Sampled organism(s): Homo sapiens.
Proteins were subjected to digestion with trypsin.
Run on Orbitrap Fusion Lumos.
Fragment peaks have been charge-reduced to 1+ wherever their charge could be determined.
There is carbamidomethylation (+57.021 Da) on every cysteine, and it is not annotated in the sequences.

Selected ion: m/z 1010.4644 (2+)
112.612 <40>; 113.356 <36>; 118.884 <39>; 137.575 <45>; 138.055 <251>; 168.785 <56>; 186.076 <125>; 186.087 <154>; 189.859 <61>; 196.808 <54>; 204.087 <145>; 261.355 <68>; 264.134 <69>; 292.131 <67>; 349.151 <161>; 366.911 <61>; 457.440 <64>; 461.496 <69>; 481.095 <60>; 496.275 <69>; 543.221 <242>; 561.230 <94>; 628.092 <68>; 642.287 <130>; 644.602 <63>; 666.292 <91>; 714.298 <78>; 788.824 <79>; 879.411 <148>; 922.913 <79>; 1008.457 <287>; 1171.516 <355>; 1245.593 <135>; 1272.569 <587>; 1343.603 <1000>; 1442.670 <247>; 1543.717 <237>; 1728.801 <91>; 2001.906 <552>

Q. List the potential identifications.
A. QYGQTVATYESCSTAAFK[Label:13C(6)15N(2)]
P(correct): 0.99

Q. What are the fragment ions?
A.
m/z 186.087: internal-GQ
m/z 264.134: a2
m/z 292.131: b2
m/z 349.151: b3
m/z 561.230: b5-NH3
m/z 879.411: y8
m/z 1008.457: y9
m/z 1171.516: y10
m/z 1272.569: y11
m/z 1343.603: y12
m/z 1442.670: y13
m/z 1543.717: y14
m/z 1728.801: y16

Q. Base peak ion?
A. m/z 1343.603 is identified as y12, representing the last 12 residues (ATYESCSTAAFK), charge 1+.

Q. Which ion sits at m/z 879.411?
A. At m/z 879.411: y8, corresponding to the last 8 residues (SCSTAAFK), charge 1+.